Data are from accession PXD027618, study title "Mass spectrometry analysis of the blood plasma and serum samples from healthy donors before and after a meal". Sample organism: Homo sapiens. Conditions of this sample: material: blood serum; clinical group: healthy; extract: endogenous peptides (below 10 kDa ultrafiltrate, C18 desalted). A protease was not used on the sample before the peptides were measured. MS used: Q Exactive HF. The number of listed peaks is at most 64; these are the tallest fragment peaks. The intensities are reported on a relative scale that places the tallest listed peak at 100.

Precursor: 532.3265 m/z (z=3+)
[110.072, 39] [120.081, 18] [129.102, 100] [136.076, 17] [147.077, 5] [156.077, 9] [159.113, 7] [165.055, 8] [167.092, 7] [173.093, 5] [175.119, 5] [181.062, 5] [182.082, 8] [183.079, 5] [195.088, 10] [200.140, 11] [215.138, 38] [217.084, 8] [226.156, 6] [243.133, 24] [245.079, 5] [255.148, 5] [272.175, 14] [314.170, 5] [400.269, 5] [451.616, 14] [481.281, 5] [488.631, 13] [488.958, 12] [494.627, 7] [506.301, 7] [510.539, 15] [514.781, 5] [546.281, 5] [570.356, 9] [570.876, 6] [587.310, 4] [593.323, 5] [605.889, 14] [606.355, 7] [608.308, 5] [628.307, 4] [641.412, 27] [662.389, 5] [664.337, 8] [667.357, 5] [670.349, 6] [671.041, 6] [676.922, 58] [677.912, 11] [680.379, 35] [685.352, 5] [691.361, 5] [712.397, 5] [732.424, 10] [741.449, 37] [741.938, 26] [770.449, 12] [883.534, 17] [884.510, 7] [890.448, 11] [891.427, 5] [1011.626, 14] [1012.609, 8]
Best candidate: IEAAAKKLEQLKPR
Chance of being right: 99%
Modifications: none | Chemical formula: C71H127N21O20 | Theoretical neutral mass: 1593.9566 Da | Precursor error: +0.7 ppm | Explained intensity: 36% | Measured neutral mass: 1593.958 Da | Order not fixed by the main ion series: Q10-L11
Annotation: 175.119 [y1], 215.138 [a2], 243.133 [b2], 255.148 [y2-NH3], 272.175 [y2], 314.170 [b3], 400.269 [y3], 451.616 [y12^3], 570.356 [y9^2], 605.889 [y10^2], 641.412 [y5], 676.922 [y12^2], 741.449 [y13^2], 770.449 [y6], 883.534 [y7], 1011.626 [y8]